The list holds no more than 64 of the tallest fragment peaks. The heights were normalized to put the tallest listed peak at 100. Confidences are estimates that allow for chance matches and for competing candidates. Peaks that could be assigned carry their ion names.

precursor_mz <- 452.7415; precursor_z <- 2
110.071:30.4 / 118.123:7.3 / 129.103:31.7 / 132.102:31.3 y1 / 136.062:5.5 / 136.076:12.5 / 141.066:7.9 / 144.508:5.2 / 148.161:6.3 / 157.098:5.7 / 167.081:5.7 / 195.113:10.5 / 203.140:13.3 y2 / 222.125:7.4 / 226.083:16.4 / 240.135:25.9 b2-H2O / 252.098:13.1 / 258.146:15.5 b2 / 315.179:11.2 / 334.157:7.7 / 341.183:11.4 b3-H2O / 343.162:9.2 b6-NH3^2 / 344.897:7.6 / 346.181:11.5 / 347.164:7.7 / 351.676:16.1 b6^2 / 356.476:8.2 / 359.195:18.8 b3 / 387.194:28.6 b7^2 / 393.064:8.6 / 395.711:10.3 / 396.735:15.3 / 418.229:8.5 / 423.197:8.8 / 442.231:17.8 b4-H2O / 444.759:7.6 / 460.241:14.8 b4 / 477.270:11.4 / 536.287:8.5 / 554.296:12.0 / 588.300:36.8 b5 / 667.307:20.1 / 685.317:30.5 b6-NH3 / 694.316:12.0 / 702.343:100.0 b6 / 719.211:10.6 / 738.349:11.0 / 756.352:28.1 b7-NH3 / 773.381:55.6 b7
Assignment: KETTQNAL
Match probability: 99%
Lower-ranked matches: none
Monoisotopic mass: 903.4662 Da | Mass error: +2.5 ppm | Matched intensity: 55% | Backbone bonds with an ion: 6 of 7 | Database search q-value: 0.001 | Protein: MAP kinase-activated protein kinase 3 (MAPKAPK3, Q16644) | Location: 192-199 | Species: Homo sapiens

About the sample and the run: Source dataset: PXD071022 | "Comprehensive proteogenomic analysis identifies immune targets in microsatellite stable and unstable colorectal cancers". The specimen is from Homo sapiens. Recorded for this sample: material: primary tumor tissue (large intestine); clinical group: colorectal adenocarcinoma; extract: HLA class I peptides (W6/32 immunoprecipitation). Keep in mind that nobody digested this sample with a protease before measuring it. Acquisition instrument: Orbitrap Ascend.